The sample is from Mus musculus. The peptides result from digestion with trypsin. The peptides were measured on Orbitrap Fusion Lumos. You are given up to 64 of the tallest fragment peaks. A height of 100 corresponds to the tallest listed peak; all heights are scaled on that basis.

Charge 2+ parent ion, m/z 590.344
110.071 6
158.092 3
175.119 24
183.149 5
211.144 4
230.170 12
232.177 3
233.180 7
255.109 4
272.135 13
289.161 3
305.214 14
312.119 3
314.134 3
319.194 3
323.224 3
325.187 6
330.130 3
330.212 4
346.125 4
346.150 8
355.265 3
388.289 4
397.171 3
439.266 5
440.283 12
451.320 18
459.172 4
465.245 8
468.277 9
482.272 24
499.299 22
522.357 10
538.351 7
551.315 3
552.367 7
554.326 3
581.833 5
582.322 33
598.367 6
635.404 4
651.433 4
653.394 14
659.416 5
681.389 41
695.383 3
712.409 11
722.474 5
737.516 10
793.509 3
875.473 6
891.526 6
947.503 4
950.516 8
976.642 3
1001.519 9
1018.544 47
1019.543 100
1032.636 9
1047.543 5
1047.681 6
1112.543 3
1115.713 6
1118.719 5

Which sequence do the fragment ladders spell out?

The uncharged mass of the precursor at m/z 590.344 (2+) is 1178.673 Da.

We read the y series from the C-terminus, starting from water plus a proton (19.018):
y1 175.119: +156.101 = R
y2 289.161: +114.042 = N
y4 499.299: +210.138 = a mass that would fit L/I + P
y5 598.367: +99.068 = V
y6 712.409: +114.042 = N
Last y ion to MH+: 467.27 = Y with the terminal +304.21

b ladder, starting at 1.007 for a proton, read from the N-terminus:
b1 468.277: +467.270 = Y with the terminal +304.21
b2 582.322: +114.045 = N
b3 681.389: +99.067 = V
b5 891.526: +210.137 = a mass that would fit L/I + P
Difference between MH+ less water and the last b ion: 270.14 = a mass that would fit N + R

Together the steps give [TMTpro]-YNV[gap 210.137]NR, with each open stretch written as its mass.

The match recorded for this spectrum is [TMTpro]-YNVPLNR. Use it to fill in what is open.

210.137 Da is PL, whose residues add up to 210.137.
Peptide mass: 1178.673 Da (calculated).

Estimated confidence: 0.98
Peak identities:
ion	m/z
y1 +R	175.12
y2 +N	289.16
y4 +PL	499.30
y5 +V	598.37
y6 +N	712.41
b1 +[TMTpro]-Y	468.28
b2 +N	582.32
b3 +V	681.39
b5 +PL	891.53
y1-NH3	158.09
y2-NH3	272.14
y4-NH3	482.27
y6-NH3	695.38
a1	440.28
a2	554.33
a3	653.39
parent-NH3²⁺	581.83
internal PLN	325.19
whole tag	305.21